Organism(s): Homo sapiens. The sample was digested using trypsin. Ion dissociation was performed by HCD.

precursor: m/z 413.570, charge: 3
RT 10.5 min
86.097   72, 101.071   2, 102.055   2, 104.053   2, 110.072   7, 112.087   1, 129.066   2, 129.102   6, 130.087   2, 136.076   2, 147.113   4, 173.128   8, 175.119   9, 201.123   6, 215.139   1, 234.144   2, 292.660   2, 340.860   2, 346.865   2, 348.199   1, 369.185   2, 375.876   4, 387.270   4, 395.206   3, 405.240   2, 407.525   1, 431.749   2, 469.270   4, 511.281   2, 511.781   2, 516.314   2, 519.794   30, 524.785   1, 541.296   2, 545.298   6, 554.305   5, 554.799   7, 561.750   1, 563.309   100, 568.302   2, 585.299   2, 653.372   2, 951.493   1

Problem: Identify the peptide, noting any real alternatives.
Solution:
* ISTQRHEVIR, almost certain, 99%

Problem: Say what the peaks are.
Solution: 86.097 immonium L/I | 101.071 immonium Q | 102.055 immonium E | 110.072 immonium H | 112.087 immonium R-NH3 | 173.128 a2 | 175.119 y1 | 201.123 b2 | 346.865 y8^3 | 375.876 y9^3 | 387.270 y3 | 405.240 y6^2 | 469.270 y7^2 | 511.281 y8-NH3^2 | 511.781 y8-NH3^2 isotope | 516.314 y4 | 519.794 y8^2 | 554.305 y9-H2O^2 | 554.799 y9-NH3^2 | 563.309 y9^2 | 653.372 y5 | 951.493 b8